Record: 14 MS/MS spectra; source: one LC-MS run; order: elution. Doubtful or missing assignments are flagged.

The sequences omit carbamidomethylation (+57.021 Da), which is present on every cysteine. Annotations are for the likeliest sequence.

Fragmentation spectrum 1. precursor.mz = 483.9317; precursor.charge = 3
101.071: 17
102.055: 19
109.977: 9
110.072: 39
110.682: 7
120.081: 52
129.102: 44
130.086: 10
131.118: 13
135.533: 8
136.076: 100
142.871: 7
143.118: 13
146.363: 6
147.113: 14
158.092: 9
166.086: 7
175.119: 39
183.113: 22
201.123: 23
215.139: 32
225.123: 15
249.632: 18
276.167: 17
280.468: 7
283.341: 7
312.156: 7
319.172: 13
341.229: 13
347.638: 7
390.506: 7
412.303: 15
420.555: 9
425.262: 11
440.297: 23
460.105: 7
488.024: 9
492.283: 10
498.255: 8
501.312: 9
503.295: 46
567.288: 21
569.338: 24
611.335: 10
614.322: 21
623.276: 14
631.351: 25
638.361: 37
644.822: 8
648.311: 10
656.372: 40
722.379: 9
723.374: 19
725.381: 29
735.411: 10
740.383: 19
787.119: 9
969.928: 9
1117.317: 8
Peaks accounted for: 101.071 -> imm(Q), 102.055 -> imm(E), 136.076 -> imm(Y), 158.092 -> y(1)-NH3, 175.119 -> y(1), 276.167 -> y(2), 341.229 -> b(3), 412.303 -> a(4), 440.297 -> b(4), 503.295 -> y(4), 569.338 -> b(5), 614.322 -> y(5)-NH3, 631.351 -> y(5), 638.361 -> b(6)-H2O, 656.372 -> b(6)
Sequence: RALVESYQNLTR
Posterior probability: 99%
PTMs: none; Molecular formula: C62H104N20O20; Theoretical neutral mass: 1448.7736 Da; Share of listed intensity explained: 42%; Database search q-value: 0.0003; Observed mass: 1448.773 Da

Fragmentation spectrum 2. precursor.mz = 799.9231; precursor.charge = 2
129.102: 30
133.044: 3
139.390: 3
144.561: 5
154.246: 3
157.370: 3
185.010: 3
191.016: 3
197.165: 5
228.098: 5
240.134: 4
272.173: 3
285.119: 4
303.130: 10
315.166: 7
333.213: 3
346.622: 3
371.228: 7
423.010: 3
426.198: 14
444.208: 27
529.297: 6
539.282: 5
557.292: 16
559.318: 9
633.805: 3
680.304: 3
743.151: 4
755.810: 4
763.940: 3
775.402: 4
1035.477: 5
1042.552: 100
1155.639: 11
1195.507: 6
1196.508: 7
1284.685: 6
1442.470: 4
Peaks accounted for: 272.173 -> y(2), 315.166 -> b(3), 371.228 -> KEI internal, 426.198 -> b(4)-H2O, 444.208 -> b(4), 529.297 -> a(5), 539.282 -> b(5)-H2O, 557.292 -> b(5), 559.318 -> y(5), 775.402 -> y(7), 1042.552 -> y(10), 1155.639 -> y(11), 1284.685 -> y(12)
Sequence: GEKEIPGLTDSTVPR
Posterior probability: 90%
PTMs: none; Molecular formula: C68H115N19O25; Theoretical neutral mass: 1597.8312 Da; Share of listed intensity explained: 63%; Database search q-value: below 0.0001; Observed mass: 1597.832 Da

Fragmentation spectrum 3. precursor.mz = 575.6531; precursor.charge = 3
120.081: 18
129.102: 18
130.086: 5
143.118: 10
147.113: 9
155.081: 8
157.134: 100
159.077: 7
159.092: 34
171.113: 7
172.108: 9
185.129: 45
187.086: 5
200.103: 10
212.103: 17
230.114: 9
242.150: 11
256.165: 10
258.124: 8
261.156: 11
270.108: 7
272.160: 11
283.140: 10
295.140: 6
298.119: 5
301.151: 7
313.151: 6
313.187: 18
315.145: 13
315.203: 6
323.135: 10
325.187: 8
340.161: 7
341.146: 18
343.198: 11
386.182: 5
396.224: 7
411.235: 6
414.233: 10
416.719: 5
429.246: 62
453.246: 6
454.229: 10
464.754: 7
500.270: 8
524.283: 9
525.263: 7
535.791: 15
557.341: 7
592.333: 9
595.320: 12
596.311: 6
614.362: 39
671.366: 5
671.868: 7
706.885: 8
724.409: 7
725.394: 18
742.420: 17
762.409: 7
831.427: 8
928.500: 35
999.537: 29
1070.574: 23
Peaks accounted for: 129.102 -> y(1)-H2O, 130.086 -> y(1)-NH3, 147.113 -> y(1), 157.134 -> a(2), 159.077 -> AS internal, 159.092 -> imm(W), 172.108 -> QA-CO internal, 185.129 -> b(2), 200.103 -> QA internal, 212.103 -> ASA-H2O internal, 230.114 -> ASA internal, 242.150 -> LQ internal, 256.165 -> ALA internal, 258.124 -> AW internal, 261.156 -> y(2), 272.160 -> SAL internal, 283.140 -> PAN internal, 313.187 -> b(3), 315.145 -> WQ internal, 343.198 -> ASAL internal, 386.182 -> AWQ internal, 411.235 -> y(4)-H2O, 429.246 -> y(4), 453.246 -> b(5)-H2O, 454.229 -> b(5)-NH3, 464.754 -> y(8)++, 500.270 -> y(9)++, 524.283 -> b(6)-H2O, 525.263 -> b(6)-NH3, 535.791 -> y(10)++, 557.341 -> y(5), 592.333 -> y(11)++, 614.362 -> y(6), 671.366 -> y(13)++, 671.868 -> y(13)++ isotope, 706.885 -> y(14)++, 725.394 -> y(7)-NH3, 742.420 -> y(7), 762.409 -> y(15)-NH3++, 928.500 -> y(8), 999.537 -> y(9), 1070.574 -> y(10)
Sequence: ALQASALAAWQGKPANK
Posterior probability: 99%
PTMs: none; Molecular formula: C77H125N23O22; Theoretical neutral mass: 1723.9370 Da; Share of listed intensity explained: 79%; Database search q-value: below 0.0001; Observed mass: 1723.937 Da

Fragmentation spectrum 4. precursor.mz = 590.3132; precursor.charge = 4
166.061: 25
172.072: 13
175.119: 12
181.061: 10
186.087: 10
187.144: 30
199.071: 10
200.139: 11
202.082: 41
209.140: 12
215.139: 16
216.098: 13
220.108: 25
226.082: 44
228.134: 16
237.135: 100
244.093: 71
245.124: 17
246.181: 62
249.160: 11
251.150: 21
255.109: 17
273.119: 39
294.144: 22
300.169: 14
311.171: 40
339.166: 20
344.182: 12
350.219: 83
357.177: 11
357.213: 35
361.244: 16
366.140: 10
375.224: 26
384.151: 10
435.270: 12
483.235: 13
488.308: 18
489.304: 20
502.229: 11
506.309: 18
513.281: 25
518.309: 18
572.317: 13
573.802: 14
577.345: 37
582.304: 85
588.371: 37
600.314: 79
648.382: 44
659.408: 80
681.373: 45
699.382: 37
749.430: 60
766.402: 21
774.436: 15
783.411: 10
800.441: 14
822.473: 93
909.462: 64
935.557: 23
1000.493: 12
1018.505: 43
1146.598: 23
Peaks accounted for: 209.140 -> a(2), 237.135 -> b(2), 246.181 -> y(2), 255.109 -> GNT-H2O internal, 273.119 -> GNT internal, 344.182 -> TIE internal, 350.219 -> b(3), 357.213 -> y(3)-H2O, 375.224 -> y(3), 488.308 -> y(4), 513.281 -> b(4), 572.317 -> a(5), 573.802 -> y(10)++, 582.304 -> b(5)-H2O, 600.314 -> b(5), 681.373 -> b(6)-H2O, 699.382 -> b(6), 766.402 -> y(14)++, 774.436 -> y(7), 1000.493 -> y(9)-H2O, 1018.505 -> y(9), 1146.598 -> y(10)
Sequence: VHLYSVQGNTLKDEGQTIEVK
Posterior probability: 99%
PTMs: none; Molecular formula: C103H168N28O35; Theoretical neutral mass: 2357.2227 Da; Share of listed intensity explained: 43%; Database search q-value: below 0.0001; Observed mass: 2357.224 Da
Likely also present: ENIYAVQTLK (2+, m/z 589.82): 244.093 -> b(2), 357.177 -> b(3), 361.244 -> y(3), 489.304 -> y(4), 588.371 -> y(5), 659.408 -> y(6), 822.473 -> y(7), 935.557 -> y(8)

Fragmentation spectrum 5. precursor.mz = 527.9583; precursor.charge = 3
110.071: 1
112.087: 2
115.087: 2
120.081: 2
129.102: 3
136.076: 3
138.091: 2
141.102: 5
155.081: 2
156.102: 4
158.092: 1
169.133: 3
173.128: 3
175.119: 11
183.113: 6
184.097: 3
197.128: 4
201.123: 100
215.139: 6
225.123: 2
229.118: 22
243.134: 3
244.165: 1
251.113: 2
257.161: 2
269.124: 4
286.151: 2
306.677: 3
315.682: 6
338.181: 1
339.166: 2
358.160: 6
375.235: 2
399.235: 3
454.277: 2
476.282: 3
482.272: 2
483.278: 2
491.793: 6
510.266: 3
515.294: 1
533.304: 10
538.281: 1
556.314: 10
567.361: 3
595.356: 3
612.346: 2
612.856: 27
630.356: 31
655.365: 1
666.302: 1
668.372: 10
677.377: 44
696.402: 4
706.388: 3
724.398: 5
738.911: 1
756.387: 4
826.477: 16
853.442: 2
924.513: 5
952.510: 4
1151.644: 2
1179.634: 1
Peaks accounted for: 112.087 -> imm(R-NH3), 155.081 -> PG internal, 158.092 -> y(1)-NH3, 169.133 -> PV-CO internal, 175.119 -> y(1), 197.128 -> PV internal, 201.123 -> a(2), 215.139 -> LE-CO internal, 225.123 -> LE-H2O internal, 229.118 -> b(2), 243.134 -> LE internal, 257.161 -> y(2)-NH3, 286.151 -> ER internal, 306.677 -> y(6)-H2O++, 315.682 -> y(6)++, 358.160 -> b(3), 375.235 -> y(3), 399.235 -> IER internal, 476.282 -> y(4), 482.272 -> ERPV internal, 483.278 -> y(9)-NH3++, 491.793 -> y(9)++, 515.294 -> y(5)-H2O, 533.304 -> y(5), 556.314 -> y(10)++, 612.346 -> y(6)-H2O, 612.856 -> y(11)++, 630.356 -> y(6), 668.372 -> y(12)-H2O++, 677.377 -> y(12)++, 756.387 -> b(6), 826.477 -> y(8), 853.442 -> b(7), 924.513 -> a(8), 952.510 -> b(8)
Sequence: DLEIERPVPGTTVR
Posterior probability: 99%
PTMs: none; Molecular formula: C68H116N20O23; Theoretical neutral mass: 1580.8522 Da; Share of listed intensity explained: 83%; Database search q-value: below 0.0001; Observed mass: 1580.853 Da

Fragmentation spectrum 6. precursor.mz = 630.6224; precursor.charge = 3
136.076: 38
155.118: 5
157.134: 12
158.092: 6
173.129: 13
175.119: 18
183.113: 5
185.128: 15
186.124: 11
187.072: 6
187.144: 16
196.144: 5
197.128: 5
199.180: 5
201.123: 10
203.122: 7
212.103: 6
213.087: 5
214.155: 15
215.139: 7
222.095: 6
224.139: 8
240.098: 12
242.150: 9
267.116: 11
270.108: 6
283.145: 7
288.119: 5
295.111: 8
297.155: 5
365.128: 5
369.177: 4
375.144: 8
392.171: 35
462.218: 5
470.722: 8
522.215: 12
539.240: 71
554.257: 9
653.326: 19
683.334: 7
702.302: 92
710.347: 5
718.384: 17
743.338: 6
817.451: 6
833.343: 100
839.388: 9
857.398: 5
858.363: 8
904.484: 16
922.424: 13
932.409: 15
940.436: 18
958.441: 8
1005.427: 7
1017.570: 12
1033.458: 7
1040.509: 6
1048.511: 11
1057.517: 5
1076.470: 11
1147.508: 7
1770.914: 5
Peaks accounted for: 136.076 -> imm(Y), 158.092 -> y(1)-NH3, 173.129 -> TV-CO internal, 175.119 -> y(1), 183.113 -> TV-H2O internal, 186.124 -> GK internal, 187.072 -> GE internal, 201.123 -> TV internal, 240.098 -> b(2)-H2O, 267.116 -> MY-CO internal, 270.108 -> GET-H2O internal, 288.119 -> GET internal, 295.111 -> MY internal, 365.128 -> FGC internal, 375.144 -> y(3)-NH3, 392.171 -> y(3), 470.722 -> b(9)-H2O++, 522.215 -> y(4)-NH3, 539.240 -> y(4), 554.257 -> b(5)-H2O, 653.326 -> b(6)-H2O, 702.302 -> y(5), 710.347 -> b(7)-H2O, 833.343 -> y(6), 839.388 -> b(8)-H2O, 857.398 -> b(8), 932.409 -> y(7), 940.436 -> b(9)-H2O, 958.441 -> b(9), 1033.458 -> y(8), 1057.517 -> b(10)
Sequence: EQGKEVGETVMYFGCR
Posterior probability: 90%
PTMs: only the fixed ones; Molecular formula: C80H124N22O27S2; Theoretical neutral mass: 1888.8448 Da; Share of listed intensity explained: 67%; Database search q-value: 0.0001; Observed mass: 1888.845 Da

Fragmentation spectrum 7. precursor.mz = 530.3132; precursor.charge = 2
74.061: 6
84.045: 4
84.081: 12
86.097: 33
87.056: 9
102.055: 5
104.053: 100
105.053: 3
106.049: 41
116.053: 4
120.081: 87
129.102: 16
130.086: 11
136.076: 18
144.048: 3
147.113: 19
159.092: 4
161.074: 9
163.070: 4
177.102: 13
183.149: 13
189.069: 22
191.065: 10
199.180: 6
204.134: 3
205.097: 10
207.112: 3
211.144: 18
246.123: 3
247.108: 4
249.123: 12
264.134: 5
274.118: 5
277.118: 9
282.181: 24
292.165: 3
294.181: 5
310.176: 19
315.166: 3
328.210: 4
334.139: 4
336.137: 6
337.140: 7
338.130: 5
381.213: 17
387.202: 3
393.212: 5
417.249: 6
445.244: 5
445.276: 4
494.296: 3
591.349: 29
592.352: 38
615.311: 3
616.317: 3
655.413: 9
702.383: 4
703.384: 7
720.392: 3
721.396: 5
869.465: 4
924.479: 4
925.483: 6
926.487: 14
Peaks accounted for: 84.045 -> imm(Q-NH3), 84.081 -> imm(K-NH3), 86.097 -> imm(L/I), 129.102 -> y(1)-H2O, 130.086 -> y(1)-NH3, 136.076 -> imm(Y), 147.113 -> y(1), 204.134 -> y(2), 264.134 -> a(2), 274.118 -> b(2)-H2O, 315.166 -> y(3)-NH3, 328.210 -> y(6)++, 387.202 -> b(3)-H2O, 445.276 -> y(4), 655.413 -> y(6)
Sequence: QYLPLLQGK
Posterior probability: 99%
PTMs: none; Molecular formula: C50H82N12O13; Theoretical neutral mass: 1058.6124 Da; Share of listed intensity explained: 19%; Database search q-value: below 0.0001; Observed mass: 1058.612 Da

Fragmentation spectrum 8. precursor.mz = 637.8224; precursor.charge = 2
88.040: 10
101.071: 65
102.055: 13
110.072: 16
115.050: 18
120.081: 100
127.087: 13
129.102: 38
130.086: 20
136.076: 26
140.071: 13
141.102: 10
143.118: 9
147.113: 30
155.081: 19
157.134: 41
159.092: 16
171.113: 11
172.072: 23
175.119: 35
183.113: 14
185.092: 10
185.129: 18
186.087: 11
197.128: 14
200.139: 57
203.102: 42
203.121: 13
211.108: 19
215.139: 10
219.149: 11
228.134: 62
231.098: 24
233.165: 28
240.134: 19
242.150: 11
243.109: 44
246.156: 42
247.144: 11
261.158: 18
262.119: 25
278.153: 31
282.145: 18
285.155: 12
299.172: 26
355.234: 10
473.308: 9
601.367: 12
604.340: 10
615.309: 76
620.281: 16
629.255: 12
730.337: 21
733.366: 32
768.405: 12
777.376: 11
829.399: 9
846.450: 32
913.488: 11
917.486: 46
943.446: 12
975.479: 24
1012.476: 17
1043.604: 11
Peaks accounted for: 88.040 -> imm(D), 102.055 -> imm(E), 120.081 -> imm(F), 157.134 -> a(2), 175.119 -> y(1), 185.129 -> b(2), 615.309 -> y(5), 730.337 -> y(6), 829.399 -> y(7), 943.446 -> y(8)
Sequence: AIFNVDPDEVR
Posterior probability: 99%
PTMs: none; Molecular formula: C56H87N15O19; Theoretical neutral mass: 1273.6303 Da; Share of listed intensity explained: 22%; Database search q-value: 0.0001; Observed mass: 1273.630 Da

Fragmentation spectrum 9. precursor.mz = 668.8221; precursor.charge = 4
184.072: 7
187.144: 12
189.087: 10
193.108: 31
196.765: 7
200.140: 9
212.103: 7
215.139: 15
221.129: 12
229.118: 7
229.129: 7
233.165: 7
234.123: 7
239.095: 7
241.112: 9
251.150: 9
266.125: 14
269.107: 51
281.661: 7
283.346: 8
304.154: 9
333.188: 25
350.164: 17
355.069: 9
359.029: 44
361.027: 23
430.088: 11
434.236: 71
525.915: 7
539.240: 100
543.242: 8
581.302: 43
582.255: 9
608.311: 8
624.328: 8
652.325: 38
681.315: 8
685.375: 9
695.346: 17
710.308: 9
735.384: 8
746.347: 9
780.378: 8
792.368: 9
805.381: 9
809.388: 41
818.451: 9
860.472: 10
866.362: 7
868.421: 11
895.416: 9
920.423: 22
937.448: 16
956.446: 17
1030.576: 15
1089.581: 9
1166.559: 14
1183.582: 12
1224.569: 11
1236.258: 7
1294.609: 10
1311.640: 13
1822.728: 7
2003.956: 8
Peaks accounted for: 251.150 -> b(2), 539.240 -> b(4), 624.328 -> a(5), 652.325 -> b(5), 1166.559 -> b(10)-NH3, 1183.582 -> b(10), 2003.956 -> y(18)-NH3
Sequence: IHQCISISMLADKLNMSPEEAER
Posterior probability: 35%
Not ruled out: WLNSPNSYTKVSVEGGEERYNSR - 10%
Different peptides fit this precursor.
Observed mass: 2671.259 Da

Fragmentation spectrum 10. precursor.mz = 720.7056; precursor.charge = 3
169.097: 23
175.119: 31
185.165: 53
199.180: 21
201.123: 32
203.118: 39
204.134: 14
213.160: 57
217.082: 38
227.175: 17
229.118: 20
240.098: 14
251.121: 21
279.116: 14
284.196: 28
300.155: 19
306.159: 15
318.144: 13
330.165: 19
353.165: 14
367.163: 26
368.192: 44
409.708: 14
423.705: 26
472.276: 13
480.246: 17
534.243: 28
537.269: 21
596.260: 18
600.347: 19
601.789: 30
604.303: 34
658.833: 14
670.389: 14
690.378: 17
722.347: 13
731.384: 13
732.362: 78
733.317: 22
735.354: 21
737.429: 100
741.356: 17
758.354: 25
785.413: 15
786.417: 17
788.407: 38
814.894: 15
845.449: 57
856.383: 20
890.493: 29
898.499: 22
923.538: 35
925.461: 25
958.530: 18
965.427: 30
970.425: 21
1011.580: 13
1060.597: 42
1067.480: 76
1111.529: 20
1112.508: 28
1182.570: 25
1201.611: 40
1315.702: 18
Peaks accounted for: 175.119 -> y(1), 367.163 -> b(6)++, 423.705 -> b(7)++, 480.246 -> b(8)++, 537.269 -> b(9)++, 596.260 -> b(5), 601.789 -> b(10)++, 604.303 -> y(5), 732.362 -> y(6), 733.317 -> b(6), 845.449 -> y(7), 958.530 -> y(8), 1201.611 -> y(10)
Sequence: CQHAVHLINELIQTAQER
Posterior probability: 99%
PTMs: only the fixed ones; Molecular formula: C91H150N30O29S; Theoretical neutral mass: 2159.0906 Da; Share of listed intensity explained: 24%; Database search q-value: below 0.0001; Observed mass: 2159.095 Da

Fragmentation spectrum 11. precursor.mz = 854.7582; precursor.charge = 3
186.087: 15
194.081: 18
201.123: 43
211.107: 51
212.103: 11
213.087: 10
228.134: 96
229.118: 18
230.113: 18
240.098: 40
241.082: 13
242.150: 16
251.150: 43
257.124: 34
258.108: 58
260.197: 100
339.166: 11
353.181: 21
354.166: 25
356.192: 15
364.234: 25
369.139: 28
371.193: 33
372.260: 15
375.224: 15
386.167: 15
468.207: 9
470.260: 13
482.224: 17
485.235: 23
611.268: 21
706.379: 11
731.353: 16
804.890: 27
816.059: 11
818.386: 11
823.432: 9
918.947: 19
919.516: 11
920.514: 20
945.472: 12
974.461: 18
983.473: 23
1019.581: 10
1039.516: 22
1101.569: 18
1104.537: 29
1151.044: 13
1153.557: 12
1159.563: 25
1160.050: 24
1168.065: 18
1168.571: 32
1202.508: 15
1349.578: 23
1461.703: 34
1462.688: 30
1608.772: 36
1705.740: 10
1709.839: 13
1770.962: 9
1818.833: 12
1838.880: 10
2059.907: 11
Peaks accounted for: 211.107 -> b(2)-NH3, 228.134 -> b(2), 260.197 -> y(2), 339.166 -> b(3)-NH3, 353.181 -> QEL-H2O internal, 356.192 -> b(3), 371.193 -> QEL internal, 375.224 -> y(3), 386.167 -> QQE internal, 468.207 -> b(4)-NH3, 470.260 -> LQEV internal, 485.235 -> b(4), 731.353 -> y(13)++, 804.890 -> y(14)++, 918.947 -> y(16)++, 945.472 -> y(8), 974.461 -> y(17)-NH3++, 1039.516 -> y(18)++, 1101.569 -> b(9), 1159.563 -> y(20)-NH3++, 1168.065 -> y(20)++, 1168.571 -> y(20)++ isotope, 1608.772 -> y(14)
Sequence: VQQELQEVFGTSDRPVNMEDLK
Posterior probability: 90%
PTMs: none; Molecular formula: C109H176N30O39S; Theoretical neutral mass: 2561.2432 Da; Share of listed intensity explained: 44%; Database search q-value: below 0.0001; Observed mass: 2561.253 Da

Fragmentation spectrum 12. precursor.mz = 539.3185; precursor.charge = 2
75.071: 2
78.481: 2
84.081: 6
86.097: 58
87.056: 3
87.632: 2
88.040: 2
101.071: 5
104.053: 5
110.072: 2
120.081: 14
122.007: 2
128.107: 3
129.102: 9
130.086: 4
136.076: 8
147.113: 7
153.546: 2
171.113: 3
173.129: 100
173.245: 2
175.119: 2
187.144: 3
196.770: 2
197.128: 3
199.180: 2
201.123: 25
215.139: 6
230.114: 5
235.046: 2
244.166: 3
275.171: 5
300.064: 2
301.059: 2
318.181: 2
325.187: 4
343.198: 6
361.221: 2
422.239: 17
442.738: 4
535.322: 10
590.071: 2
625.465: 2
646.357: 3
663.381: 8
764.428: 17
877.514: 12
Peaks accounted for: 84.081 -> imm(K-NH3), 86.097 -> imm(L/I), 101.071 -> imm(Q), 120.081 -> imm(F), 129.102 -> y(1)-H2O, 130.086 -> y(1)-NH3, 147.113 -> y(1), 173.129 -> a(2), 187.144 -> LT-CO internal, 197.128 -> LT-H2O internal, 201.123 -> b(2), 215.139 -> LT internal, 230.114 -> TQ internal, 275.171 -> y(3), 318.181 -> IFG internal, 325.187 -> LTQ-H2O internal, 343.198 -> LTQ internal, 422.239 -> y(4), 535.322 -> y(5), 646.357 -> y(6)-NH3, 663.381 -> y(6), 764.428 -> y(7), 877.514 -> y(8)
Sequence: SILTQIFGAK
Posterior probability: 99%
PTMs: none; Molecular formula: C50H84N12O14; Theoretical neutral mass: 1076.6230 Da; Share of listed intensity explained: 84%; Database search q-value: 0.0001; Observed mass: 1076.622 Da

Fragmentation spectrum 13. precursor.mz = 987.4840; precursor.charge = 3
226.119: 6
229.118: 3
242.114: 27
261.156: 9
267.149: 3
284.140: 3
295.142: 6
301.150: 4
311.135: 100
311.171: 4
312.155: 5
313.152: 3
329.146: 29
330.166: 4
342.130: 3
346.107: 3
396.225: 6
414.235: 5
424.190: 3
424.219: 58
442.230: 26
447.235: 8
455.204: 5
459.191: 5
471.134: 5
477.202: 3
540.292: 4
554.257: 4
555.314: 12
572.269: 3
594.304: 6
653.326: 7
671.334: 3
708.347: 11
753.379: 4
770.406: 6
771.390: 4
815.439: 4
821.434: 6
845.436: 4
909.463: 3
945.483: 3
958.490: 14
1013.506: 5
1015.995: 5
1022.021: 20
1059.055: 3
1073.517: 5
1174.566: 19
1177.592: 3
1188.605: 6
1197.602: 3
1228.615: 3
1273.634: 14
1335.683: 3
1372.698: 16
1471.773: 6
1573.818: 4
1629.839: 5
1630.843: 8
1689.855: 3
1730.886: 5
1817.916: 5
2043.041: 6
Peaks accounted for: 226.119 -> PGA internal, 229.118 -> LD internal, 242.114 -> b(2), 261.156 -> y(3), 301.150 -> a(3), 311.135 -> b(3)-H2O, 312.155 -> LDT-H2O internal, 313.152 -> PGAS internal, 329.146 -> b(3), 330.166 -> LDT internal, 414.235 -> a(4), 424.219 -> b(4)-H2O, 442.230 -> b(4), 447.235 -> y(4), 477.202 -> LDTM[Oxidation] internal, 555.314 -> b(5), 594.304 -> y(5), 708.347 -> y(6), 753.379 -> b(7)-H2O, 771.390 -> b(7), 821.434 -> y(7), 909.463 -> y(17)++, 958.490 -> y(8), 1013.506 -> y(20)-NH3++, 1022.021 -> y(20)++, 1073.517 -> y(9), 1174.566 -> y(10), 1273.634 -> y(11), 1372.698 -> y(12), 1471.773 -> y(13), 1629.839 -> y(15), 1630.843 -> y(15) isotope, 1730.886 -> y(16), 1817.916 -> y(17), 2043.041 -> y(20)
Sequence: [Acetyl]-AQSILDTM[Oxidation]PGASTGTVVVTDHLNFWGGK
Posterior probability: 99%
PTMs: acetylation on the N-terminus and oxidation on M8; Molecular formula: C130H202N34O43S; Theoretical neutral mass: 2959.4386 Da; Share of listed intensity explained: 80%; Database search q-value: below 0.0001; Observed mass: 2959.430 Da

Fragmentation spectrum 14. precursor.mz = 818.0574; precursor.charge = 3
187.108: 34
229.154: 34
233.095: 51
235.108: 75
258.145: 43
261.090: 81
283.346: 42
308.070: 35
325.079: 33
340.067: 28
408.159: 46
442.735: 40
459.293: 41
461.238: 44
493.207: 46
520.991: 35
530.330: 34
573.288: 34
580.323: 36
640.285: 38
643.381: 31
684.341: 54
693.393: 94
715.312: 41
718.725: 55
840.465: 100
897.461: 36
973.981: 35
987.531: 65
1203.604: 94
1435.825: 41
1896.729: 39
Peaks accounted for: 233.095 -> a(2), 235.108 -> FS internal, 258.145 -> y(2)-NH3, 261.090 -> b(2), 408.159 -> b(3), 459.293 -> y(4), 461.238 -> PTYV internal, 530.330 -> y(5), 693.393 -> y(6), 840.465 -> y(7), 987.531 -> y(8), 1203.604 -> y(10)
Sequence: MEFSFFPTYVTDFFYAALQK
Posterior probability: 90%
PTMs: none; Molecular formula: C121H162N22O31S; Theoretical neutral mass: 2451.1497 Da; Share of listed intensity explained: 50%; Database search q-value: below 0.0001; Observed mass: 2451.150 Da

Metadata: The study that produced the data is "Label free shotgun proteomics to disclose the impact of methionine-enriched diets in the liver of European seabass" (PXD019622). The material is from Dicentrarchus labrax. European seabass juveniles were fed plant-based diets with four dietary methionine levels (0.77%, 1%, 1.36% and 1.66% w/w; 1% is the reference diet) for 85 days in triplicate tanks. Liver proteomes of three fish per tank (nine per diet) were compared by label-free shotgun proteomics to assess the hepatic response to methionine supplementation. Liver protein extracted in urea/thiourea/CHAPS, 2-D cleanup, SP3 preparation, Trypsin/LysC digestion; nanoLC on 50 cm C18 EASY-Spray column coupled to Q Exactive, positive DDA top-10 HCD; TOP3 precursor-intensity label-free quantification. Experimental condition: material: liver; time: 85 days of feeding. Proteolysis was carried out with trypsin. The peptides were measured on Q Exactive.